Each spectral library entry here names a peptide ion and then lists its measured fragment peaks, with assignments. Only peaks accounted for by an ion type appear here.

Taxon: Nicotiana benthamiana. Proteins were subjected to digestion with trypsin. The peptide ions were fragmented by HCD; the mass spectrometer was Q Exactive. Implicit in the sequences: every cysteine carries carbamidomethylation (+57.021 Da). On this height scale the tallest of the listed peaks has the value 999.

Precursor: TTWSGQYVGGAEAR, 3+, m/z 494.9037
m=157.097 h=40 [int(VG)]
m=158.092 h=31 [y1-NH3]
m=159.091 h=117 [immonium W]
m=175.106 h=43 [a2]
m=175.118 h=79 [y1]
m=186.087 h=51 [int(GQ)]
m=201.086 h=21 [int(AE)]
m=203.102 h=47 [b2]
m=229.131 h=27 [y2-NH3]
m=246.156 h=150 [y2]
m=273.119 h=40 [int(SGQ)]
m=274.118 h=29 [int(WS)]
m=358.172 h=16 [y3-NH3]
m=371.172 h=29 [b3-H2O]
m=375.200 h=51 [y3]
m=403.197 h=23 [y8-NH3(2+)]
m=436.183 h=18 [int(SGQY)]
m=446.235 h=46 [y4]
m=459.199 h=35 [int(WSGQ)]
m=476.213 h=21 [b4]
m=503.257 h=135 [y5]
m=543.252 h=37 [y6-NH3]
m=560.279 h=999 [y6]
m=643.282 h=57 [b6-H2O]
m=659.348 h=151 [y7]
m=805.383 h=19 [y8-NH3]
m=806.344 h=39 [b7-H2O]
m=822.411 h=60 [y8]
m=824.357 h=38 [b7]
m=1007.489 h=16 [y10]
Confidence: 0.99

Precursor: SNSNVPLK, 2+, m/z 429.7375
m=174.087 h=64 [a2]
m=185.056 h=178 [b2-NH3]
m=202.082 h=400 [b2]
m=260.196 h=184 [y2]
m=357.250 h=999 [y3]
m=386.132 h=100 [b4-NH3]
m=456.317 h=198 [y4]
m=657.394 h=501 [y6]
m=754.412 h=109 [y7-NH3]
Confidence: 0.95

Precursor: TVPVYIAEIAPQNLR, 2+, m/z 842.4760
m=169.133 h=497 [int(VP-CO)]
m=173.092 h=134 [int(AE-CO)]
m=173.128 h=250 [a2]
m=175.118 h=167 [y1]
m=197.127 h=355 [int(VP)]
m=201.086 h=157 [int(AE)]
m=201.122 h=236 [b2]
m=228.133 h=121 [int(NL)]
m=360.191 h=703 [int(PVY)]
m=473.276 h=246 [int(PVYI)]
m=544.313 h=147 [int(PVYIA)]
m=627.359 h=751 [y5]
m=673.357 h=383 [int(PVYIAE)]
m=698.393 h=739 [y6]
m=811.477 h=170 [y7]
m=940.521 h=528 [y8]
m=1011.555 h=999 [y9]
m=1124.644 h=451 [y10]
m=1287.697 h=565 [y11]
m=1483.814 h=191 [y13]
Confidence: 0.99